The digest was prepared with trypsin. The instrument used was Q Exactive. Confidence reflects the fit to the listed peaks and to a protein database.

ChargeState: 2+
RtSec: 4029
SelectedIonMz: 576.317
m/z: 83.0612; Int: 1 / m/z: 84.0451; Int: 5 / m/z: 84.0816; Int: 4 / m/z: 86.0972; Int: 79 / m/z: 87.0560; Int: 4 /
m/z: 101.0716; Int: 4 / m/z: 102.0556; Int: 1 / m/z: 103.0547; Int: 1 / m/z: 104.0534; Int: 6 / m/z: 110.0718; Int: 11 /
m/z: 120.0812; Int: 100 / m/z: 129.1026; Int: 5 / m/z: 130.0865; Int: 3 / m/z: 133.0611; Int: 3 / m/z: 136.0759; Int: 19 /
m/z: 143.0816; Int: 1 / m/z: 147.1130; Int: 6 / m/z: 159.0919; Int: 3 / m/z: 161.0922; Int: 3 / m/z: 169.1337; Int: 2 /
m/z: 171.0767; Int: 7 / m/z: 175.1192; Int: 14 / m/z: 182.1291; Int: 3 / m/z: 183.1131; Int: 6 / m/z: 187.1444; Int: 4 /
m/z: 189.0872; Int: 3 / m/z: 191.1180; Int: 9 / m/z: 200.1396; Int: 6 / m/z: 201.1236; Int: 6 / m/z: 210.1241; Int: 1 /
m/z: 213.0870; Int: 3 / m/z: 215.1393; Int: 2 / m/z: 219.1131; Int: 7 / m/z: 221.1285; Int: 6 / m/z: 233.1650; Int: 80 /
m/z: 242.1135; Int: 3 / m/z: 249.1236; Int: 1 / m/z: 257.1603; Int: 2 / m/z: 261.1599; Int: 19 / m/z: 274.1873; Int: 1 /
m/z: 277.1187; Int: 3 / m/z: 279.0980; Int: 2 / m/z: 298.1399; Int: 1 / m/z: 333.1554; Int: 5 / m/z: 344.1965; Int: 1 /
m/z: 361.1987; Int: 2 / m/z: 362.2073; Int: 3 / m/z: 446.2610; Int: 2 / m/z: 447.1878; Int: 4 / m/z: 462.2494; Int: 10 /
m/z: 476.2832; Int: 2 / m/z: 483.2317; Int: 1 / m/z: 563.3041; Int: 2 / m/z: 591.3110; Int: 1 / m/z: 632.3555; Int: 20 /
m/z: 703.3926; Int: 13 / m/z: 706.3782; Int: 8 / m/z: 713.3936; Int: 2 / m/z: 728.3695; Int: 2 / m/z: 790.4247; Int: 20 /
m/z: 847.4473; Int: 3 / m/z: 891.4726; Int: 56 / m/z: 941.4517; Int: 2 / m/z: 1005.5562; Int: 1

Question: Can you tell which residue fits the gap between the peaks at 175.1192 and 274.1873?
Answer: The two peaks differ by 99.0681; this matches valine (V), residue mass 99.0684.

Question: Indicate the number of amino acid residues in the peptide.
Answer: Residue count: 11.

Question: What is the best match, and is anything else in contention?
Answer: FITSAGLGMVR
Posterior probability: 99%

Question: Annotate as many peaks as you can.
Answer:
y1	175.12
y2	274.19
y4	462.25
y6	632.36
y7	703.39
y8	790.42
y9	891.47
b2	261.16
b3	362.21
y2-NH3	257.16
b3-H2O	344.20
a2	233.17
int. TS-CO	161.09
int. TS-H2O	171.08
int. IT-CO	187.14
int. TS	189.09
int. IT	215.14
immonium L/I	86.10
immonium M	104.05
immonium F	120.08

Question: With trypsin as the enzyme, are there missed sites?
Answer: There are none.

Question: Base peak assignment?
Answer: Identity of m/z 120.0812: immonium F - the immonium ion of phenylalanine.

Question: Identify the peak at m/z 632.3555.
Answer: m/z 632.3555 is y6: the last 6 residues (GLGMVR), charge 1+.